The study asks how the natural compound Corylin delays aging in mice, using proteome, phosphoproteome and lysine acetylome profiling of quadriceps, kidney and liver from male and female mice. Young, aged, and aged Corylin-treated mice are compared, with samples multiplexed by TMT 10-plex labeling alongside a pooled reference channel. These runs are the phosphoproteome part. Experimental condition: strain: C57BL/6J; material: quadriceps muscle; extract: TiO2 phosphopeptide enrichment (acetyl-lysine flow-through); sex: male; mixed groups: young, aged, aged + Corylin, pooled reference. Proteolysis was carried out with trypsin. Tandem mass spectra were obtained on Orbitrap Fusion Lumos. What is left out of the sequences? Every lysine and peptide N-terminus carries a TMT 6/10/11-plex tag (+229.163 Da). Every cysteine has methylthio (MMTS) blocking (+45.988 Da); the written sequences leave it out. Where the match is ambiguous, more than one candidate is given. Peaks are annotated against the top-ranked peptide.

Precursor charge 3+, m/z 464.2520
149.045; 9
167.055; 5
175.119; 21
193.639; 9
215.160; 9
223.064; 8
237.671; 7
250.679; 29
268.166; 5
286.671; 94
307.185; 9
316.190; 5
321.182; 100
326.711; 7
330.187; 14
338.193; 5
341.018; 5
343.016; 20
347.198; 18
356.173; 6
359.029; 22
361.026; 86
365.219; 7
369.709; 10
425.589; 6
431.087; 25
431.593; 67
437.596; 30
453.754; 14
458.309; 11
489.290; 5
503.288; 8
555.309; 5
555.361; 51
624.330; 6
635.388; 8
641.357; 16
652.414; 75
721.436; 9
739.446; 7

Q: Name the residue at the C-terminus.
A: R, arginine.

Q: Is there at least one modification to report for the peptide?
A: Yes. Present: phosphorylation on S4.

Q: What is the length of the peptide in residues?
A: 10 amino acid residues.

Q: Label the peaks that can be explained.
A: 175.119 -> y1+, 458.309 -> y4+, 555.361 -> y5+, 652.414 -> y6+, 326.711 -> y6++, 193.639 -> b1++, 286.671 -> b3++, 635.388 -> y6-NH3+, 721.436 -> y7-H3PO4+, 555.309 -> b3-NH3+, 641.357 -> b4-H3PO4+, 321.182 -> b4-H3PO4++, 369.709 -> b5-H3PO4++, 453.754 -> b7-H3PO4++, 503.288 -> b8-H3PO4++, 431.593 -> precursor-H3PO4+++, 268.166 -> internal PAV, 365.219 -> internal PPAV

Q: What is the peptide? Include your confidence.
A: RADS[Phospho]PPAVIR
Chance of being right: 0.99